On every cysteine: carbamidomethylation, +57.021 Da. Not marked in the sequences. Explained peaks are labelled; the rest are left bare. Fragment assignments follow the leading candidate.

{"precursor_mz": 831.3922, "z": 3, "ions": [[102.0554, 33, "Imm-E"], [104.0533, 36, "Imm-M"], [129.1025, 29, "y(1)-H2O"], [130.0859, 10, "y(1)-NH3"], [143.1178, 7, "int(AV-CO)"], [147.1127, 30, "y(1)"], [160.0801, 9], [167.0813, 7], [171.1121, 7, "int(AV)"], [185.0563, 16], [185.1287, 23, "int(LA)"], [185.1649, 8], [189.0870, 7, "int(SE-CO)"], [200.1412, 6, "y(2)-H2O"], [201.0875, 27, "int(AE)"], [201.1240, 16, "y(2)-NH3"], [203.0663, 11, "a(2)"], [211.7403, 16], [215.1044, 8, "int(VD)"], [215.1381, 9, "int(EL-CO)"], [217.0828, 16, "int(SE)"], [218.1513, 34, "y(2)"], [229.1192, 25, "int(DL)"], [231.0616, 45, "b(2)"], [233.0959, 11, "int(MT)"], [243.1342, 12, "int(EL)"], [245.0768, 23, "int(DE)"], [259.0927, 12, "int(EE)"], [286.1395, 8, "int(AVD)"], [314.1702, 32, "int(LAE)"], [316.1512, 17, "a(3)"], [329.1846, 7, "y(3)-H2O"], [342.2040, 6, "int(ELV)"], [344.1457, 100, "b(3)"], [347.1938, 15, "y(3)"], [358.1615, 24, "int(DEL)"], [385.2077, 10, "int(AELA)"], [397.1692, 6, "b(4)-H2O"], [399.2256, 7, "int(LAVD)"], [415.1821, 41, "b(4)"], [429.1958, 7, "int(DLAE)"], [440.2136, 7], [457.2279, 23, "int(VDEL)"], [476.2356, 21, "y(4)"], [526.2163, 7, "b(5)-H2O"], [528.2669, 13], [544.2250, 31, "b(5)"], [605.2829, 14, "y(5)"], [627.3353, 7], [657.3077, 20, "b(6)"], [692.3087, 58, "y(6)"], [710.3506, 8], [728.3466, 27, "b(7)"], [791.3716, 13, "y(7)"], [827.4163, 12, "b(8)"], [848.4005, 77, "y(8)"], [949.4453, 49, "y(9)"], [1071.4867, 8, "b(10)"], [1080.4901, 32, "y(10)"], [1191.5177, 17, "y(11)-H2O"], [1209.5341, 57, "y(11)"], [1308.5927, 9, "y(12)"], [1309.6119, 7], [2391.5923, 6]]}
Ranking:
#1 DDLAELAVDELVEMTGVSEEEAK (prob. 99%)
Elemental formula: C104H170N24O44S
Explained intensity: 92%
Bonds covered: 20 of 22
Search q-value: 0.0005
Source protein: Transcription termination/antitermination protein NusA (nusA, Q0K9B8)
Protein's organism: Cupriavidus necator
Measured neutral mass: 2491.155 Da
Order not fixed by the main ion series: D9-E10

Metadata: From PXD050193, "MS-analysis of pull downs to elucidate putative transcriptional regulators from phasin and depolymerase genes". The sample is from Cupriavidus necator H16. Promoter pull-down assays with crude protein extracts of a Ralstonia eutropha (Cupriavidus necator) H16-derived PHA copolymer-producing strain were used to find putative transcriptional regulators of the phasin gene phaP1 and the depolymerase genes phaZ3 and phaZ5. Extracts came from the growth phase (24 h, basal PHA) and the PHA-accumulation phase (72 h) on canola oil. The protease here was trypsin. MS/MS acquired on Q Exactive HF. The software merged each recognised isotope cluster into one peak at charge 1.